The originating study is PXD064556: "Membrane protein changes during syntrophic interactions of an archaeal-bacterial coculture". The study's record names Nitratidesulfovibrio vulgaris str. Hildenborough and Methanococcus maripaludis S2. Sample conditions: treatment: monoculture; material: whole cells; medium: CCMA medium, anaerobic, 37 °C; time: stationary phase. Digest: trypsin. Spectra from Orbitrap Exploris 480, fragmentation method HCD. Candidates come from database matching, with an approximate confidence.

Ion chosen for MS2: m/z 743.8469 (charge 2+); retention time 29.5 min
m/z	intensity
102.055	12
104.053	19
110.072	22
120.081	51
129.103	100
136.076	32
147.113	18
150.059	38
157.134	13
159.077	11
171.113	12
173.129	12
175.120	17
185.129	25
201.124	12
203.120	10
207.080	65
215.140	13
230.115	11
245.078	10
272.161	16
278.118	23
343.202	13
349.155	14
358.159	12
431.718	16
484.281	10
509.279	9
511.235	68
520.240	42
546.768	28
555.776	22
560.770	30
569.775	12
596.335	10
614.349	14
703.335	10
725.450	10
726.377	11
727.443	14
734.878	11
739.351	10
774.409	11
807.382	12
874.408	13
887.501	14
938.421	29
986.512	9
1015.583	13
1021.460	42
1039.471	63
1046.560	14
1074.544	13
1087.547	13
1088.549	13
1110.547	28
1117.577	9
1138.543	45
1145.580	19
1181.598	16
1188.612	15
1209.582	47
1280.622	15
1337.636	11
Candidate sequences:
* FAIRDM(ox)GMTVAAGM, 95%
Molecular formula: C62H103N17O19S3
Explained intensity: 57%
Source protein: Elongation factor 1-alpha (tuf, Q6LXI1)
Precursor neutral mass: 1485.679 Da
Cleavage: one end was not made by the enzyme
Order not shown by the fragments: F1-G7
Assigned peaks:
102.055	12	none
104.053	19	imm M
110.072	22	none
120.081	51	imm F
129.103	100	none
136.076	32	none
147.113	18	none
150.059	38	y1
157.134	13	AI-CO internal
159.077	11	none
171.113	12	VA internal
173.129	12	TV-CO internal
175.120	17	none
185.129	25	AI internal
201.124	12	TV internal
203.120	10	none
207.080	65	y2
215.140	13	none
230.115	11	none
245.078	10	none
272.161	16	TVA internal
278.118	23	y3
343.202	13	none
349.155	14	y4
358.159	12	none
431.718	16	none
484.281	10	none
509.279	9	none
511.235	68	b9-H2O 2+
520.240	42	b9 2+
546.768	28	none
555.776	22	none
560.770	30	b10-H2O 2+
569.775	12	b10 2+
596.335	10	none
614.349	14	none
703.335	10	none
725.450	10	none
726.377	11	none
727.443	14	none
734.878	11	none
739.351	10	none
774.409	11	none
807.382	12	b7
874.408	13	none
887.501	14	none
938.421	29	b8
986.512	9	none
1015.583	13	none
1021.460	42	b9-H2O
1039.471	63	b9
1046.560	14	none
1074.544	13	b10-CH4SO
1087.547	13	none
1088.549	13	none
1110.547	28	a10
1117.577	9	none
1138.543	45	b10
1145.580	19	b11-CH4SO
1181.598	16	none
1188.612	15	none
1209.582	47	b11
1280.622	15	b12
1337.636	11	b13